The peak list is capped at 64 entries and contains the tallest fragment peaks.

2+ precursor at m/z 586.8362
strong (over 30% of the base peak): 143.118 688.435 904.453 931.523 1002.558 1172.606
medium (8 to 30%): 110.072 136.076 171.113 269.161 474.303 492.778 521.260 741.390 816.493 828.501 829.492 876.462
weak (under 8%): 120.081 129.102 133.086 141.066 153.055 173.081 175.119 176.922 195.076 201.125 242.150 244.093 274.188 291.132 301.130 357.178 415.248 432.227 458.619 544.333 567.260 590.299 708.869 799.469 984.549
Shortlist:
1. AVADQTISIVR | confident
Modifications: none | Mass error: +1.5 ppm | Share of listed intensity explained: 55% | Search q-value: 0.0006 | Species: Homo sapiens | Order not fixed by the main ion series: A1-V2, T6-I7, S8-I9
Explained peaks: y1+ 175.119, y2+ 274.188, y4+ 474.303, y6+ 688.435, y7+ 816.493, y8+ 931.523, y9+ 1002.558, b2+ 171.113, b3+ 242.150, b4+ 357.178, y7-NH3+ 799.469, y9-H2O+ 984.549, y9-H2O++ 492.778, a2+ 143.118, internal-IS 201.125, internal-DQ 244.093

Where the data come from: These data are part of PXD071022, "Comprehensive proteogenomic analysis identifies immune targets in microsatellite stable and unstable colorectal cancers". The sample derives from Homo sapiens. The sample: material: primary tumor tissue (colon); clinical group: colorectal adenocarcinoma; extract: HLA class I peptides (W6/32 immunoprecipitation). Digestion: none; peptides measured without protease treatment. Spectra were acquired on Orbitrap Ascend.